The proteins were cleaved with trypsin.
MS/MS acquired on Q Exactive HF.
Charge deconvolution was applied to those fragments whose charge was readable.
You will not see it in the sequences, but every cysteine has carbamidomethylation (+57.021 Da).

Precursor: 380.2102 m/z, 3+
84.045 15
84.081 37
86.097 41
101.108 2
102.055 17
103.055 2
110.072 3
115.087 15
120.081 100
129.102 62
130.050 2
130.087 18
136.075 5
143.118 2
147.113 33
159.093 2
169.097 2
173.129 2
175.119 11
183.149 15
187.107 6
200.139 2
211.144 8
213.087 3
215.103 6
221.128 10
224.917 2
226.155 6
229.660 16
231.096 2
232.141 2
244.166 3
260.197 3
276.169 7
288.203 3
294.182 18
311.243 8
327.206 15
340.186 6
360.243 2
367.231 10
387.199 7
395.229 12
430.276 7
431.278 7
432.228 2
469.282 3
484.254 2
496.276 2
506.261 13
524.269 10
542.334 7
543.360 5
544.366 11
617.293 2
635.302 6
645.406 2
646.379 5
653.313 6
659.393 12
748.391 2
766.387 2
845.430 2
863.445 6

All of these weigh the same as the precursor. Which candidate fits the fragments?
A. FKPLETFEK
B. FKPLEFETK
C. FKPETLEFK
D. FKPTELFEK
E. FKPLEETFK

Answer: E
Matching the b and y ions to the spectrum gives 8 for A, 8 for B, 8 for C, 6 for D and 11 for E.

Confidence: almost certain
Peaks accounted for:
imm E-H2O: 84.045
imm K-NH3: 84.081
imm L/I: 86.097
imm K: 101.108
imm E: 102.055
imm F: 120.081
y1-H2O: 129.102
y1-NH3: 130.087
y1: 147.113
int PL-CO: 183.149
int PL: 211.144
int ET-H2O: 213.087
int KP: 226.155
int ET: 231.096
b2: 276.169
y2: 294.182
int PLE: 340.186
y3: 395.229
y7 2+: 432.228
b4-NH3: 469.282
y8 2+: 496.276
y4-H2O: 506.261
y4: 524.269
y5-H2O: 635.302
y5: 653.313
y6-H2O: 748.391
y6: 766.387
b7: 845.430
y7: 863.445